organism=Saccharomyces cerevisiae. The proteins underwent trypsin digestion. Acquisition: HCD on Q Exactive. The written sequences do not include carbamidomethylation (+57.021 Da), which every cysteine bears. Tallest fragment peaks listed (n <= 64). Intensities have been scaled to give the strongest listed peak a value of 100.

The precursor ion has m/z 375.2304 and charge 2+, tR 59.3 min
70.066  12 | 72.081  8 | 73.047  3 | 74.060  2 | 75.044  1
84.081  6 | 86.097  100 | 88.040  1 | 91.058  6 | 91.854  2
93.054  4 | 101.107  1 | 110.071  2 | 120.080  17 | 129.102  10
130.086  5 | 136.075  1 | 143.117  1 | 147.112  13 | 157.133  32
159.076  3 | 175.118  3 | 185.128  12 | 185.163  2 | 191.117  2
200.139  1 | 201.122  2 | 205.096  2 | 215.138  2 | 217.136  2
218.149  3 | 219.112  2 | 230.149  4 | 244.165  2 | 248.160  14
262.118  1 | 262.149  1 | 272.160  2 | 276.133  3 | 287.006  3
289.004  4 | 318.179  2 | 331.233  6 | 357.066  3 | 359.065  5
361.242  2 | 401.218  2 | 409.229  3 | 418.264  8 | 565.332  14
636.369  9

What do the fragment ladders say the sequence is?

With a charge of 2+, the precursor at m/z 375.2304 amounts to 748.446 Da as a neutral molecule.

The y ladder begins at 19.018 (water plus a proton) and is read from the C-terminus:
y1 147.112: +128.094 = K
y2 248.160: +101.048 = T
y3 361.242: +113.082 = L/I
y4 418.264: +57.022 = G
y5 565.332: +147.068 = F
y6 636.369: +71.037 = A
Going from the last y ion to the whole peptide (MH+): 113.08 = L/I

Result: LAFGLTK, 748.448 Da (calculated). Caveat: nothing in these steps tells L from I.

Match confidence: 99%
Fragment annotation: 147.11 [y1]; 248.16 [y2]; 361.24 [y3]; 418.26 [y4]; 565.33 [y5]; 636.37 [y6]; 185.13 [b2]; 129.10 [y1-H2O]; 130.09 [y1-NH3]; 230.15 [y2-H2O]; 201.12 [y4-NH3^2]; 157.13 [a2]; 191.12 [internal AF-CO]; 205.10 [internal FG]; 215.14 [internal LT]; 219.11 [internal AF]; 272.16 [internal GLT]; 276.13 [internal AFG]; 318.18 [internal FGL]; 74.06 [immonium T]; 84.08 [immonium K-NH3]; 86.10 [immonium L/I]; 101.11 [immonium K]; 120.08 [immonium F]